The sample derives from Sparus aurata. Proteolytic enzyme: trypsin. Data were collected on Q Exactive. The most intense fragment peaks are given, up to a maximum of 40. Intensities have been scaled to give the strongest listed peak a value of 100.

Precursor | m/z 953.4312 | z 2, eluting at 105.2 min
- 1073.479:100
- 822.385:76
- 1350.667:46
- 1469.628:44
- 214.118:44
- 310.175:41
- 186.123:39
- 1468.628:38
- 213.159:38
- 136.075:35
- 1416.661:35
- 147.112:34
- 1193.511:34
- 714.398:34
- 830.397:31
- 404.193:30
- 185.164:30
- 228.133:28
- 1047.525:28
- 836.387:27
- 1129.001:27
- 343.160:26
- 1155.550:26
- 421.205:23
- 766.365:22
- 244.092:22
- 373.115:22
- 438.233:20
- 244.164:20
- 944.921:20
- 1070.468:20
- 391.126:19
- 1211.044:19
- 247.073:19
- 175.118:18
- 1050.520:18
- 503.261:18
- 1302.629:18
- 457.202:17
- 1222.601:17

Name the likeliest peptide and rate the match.
MDGSVNFYRPWDQYK
Chance of being right: 0.99

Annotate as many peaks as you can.
- immonium Y, 136.075
- y1, 147.112
- b2, 247.073
- y2, 310.175
- b4-H2O, 373.115
- b4, 391.126
- y3-NH3, 421.205
- y3, 438.233
- y13²⁺, 830.397
- y6, 836.387
- prec-NH3²⁺, 944.921
- b9, 1070.468
- y8, 1155.550
- y9, 1302.629
- y10, 1416.661
- b12, 1468.628
- b12 13C, 1469.628

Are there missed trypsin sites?
Zero missed sites.

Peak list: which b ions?
b2, b4, b9 and b12.

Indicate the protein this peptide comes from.
Microfibril-associated glycoprotein 4-like (LOC115579797, A0A671UI57), residues 74 to 88 (other genes whose proteins hold it: 6).

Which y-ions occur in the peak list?
y1, y2, y3, y6, y8, y9, y10 and y13.